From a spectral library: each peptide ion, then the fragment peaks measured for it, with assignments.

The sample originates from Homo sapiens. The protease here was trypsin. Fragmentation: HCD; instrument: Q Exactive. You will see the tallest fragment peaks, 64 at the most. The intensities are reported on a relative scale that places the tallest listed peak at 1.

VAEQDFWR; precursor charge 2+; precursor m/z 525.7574
101.071,0.107 = Q immonium
102.056,0.263 = E immonium
110.072,0.464
115.087,0.084
116.071,0.091
120.081,1.000 = F immonium
129.103,0.647
130.065,0.072
130.087,0.179
132.102,0.182
133.043,0.088
133.061,0.198
136.076,0.741
143.119,0.436 = a2
147.113,0.282
157.134,0.434
159.077,0.082
159.092,0.114 = W immonium
166.123,0.072
169.134,0.131
171.113,0.310 = b2
171.149,0.099
173.092,0.125
173.129,0.220
175.120,0.468 = y1
178.053,0.180
179.037,0.215
183.114,0.072
183.150,0.094
185.129,0.191
185.165,0.099
186.089,0.074
187.108,0.096
187.144,0.080
197.129,0.119
199.144,0.573
199.180,0.093
201.124,0.177
211.145,0.125
213.087,0.162
215.139,0.139
226.119,0.107
233.166,0.076
244.166,0.124
261.125,0.141
289.118,0.168
300.156,0.087 = b3
322.188,0.098
326.172,0.089
361.198,0.123 = y2
412.192,0.076
489.753,0.134
508.263,0.151 = y3
537.289,0.197
588.323,0.108
611.295,0.142
623.293,0.160 = y4
651.330,0.100
751.348,0.191 = y5
765.373,0.095
801.389,0.123
823.375,0.288
880.394,0.358 = y6
951.431,0.267 = y7
Certainty: confident